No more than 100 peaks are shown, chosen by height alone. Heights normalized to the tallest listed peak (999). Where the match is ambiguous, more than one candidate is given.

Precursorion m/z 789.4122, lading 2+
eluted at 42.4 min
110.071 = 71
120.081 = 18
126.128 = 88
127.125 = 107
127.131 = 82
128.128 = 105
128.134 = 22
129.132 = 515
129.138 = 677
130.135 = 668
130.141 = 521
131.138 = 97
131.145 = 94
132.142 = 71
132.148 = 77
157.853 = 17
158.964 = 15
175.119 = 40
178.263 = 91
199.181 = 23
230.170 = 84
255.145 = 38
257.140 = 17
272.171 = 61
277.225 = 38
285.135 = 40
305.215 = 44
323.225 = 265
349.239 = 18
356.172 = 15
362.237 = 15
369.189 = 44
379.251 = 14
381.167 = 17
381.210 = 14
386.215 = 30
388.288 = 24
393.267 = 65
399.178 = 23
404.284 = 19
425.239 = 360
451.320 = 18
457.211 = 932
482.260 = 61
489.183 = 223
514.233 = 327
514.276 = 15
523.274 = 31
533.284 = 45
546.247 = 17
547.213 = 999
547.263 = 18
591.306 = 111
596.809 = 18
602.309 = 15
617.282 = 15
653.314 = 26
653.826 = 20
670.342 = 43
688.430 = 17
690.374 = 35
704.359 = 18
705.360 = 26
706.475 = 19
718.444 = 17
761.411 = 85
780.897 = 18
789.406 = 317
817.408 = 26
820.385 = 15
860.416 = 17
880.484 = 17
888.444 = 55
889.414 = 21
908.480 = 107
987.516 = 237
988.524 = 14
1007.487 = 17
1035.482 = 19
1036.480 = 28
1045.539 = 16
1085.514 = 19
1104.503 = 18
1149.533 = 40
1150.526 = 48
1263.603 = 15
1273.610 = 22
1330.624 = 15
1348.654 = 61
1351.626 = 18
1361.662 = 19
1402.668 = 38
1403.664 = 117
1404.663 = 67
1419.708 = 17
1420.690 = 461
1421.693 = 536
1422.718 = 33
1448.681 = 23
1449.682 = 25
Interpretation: [+304.2071]-GNDVAFHFNPR
Estimated probability: 99%
Modified residues: a TMTpro tag on the N-terminus; Calculated mass: 1576.8071 Da; Precursor error: +1.7 ppm; Intensity explained: 46%; Protein: Galectin-3 (Lgals3, P16110); Neutral mass: 1576.810 Da
Ion assignments: 175.12 y1 +R; 272.17 y2 +P; 386.22 y3 +N; 533.28 y4 +F; 670.34 y5 +H; 817.41 y6 +F; 888.44 y7 +A; 987.52 y8 +V; 362.24 b1 +[+304.2071]-G; 591.31 b3 +ND; 690.37 b4 +V; 761.41 b5 +A; 908.48 b6 +F; 1045.54 b7 +H; 523.27 b7^2; 596.81 b8^2 +F; 653.83 b9^2 +N; 255.15 y2-NH3; 369.19 y3-NH3; 653.31 y5-NH3; 1085.51 y9-NH3; 880.48 a6; 780.90 precursor-NH3^2; 789.41 precursor^2; 110.07 imm H; 120.08 imm F; 305.22 tag ion; 126.13 tag reporter; 127.13 tag reporter; 127.13 tag reporter; 128.13 tag reporter; 128.13 tag reporter; 129.13 tag reporter; 129.14 tag reporter; 130.14 tag reporter; 130.14 tag reporter; 131.14 tag reporter; 131.15 tag reporter; 132.14 tag reporter; 132.15 tag reporter; 988.52 y8 M+1

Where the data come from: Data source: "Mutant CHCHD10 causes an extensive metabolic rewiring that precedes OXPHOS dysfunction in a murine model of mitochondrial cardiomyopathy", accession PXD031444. organism=Mus musculus. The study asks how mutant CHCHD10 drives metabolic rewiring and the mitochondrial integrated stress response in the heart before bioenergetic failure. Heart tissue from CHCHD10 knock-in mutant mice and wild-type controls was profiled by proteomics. Recorded for this sample: material: heart. For digestion, trypsin was used. Fragmentation by HCD; spectra measured on Orbitrap Fusion Lumos.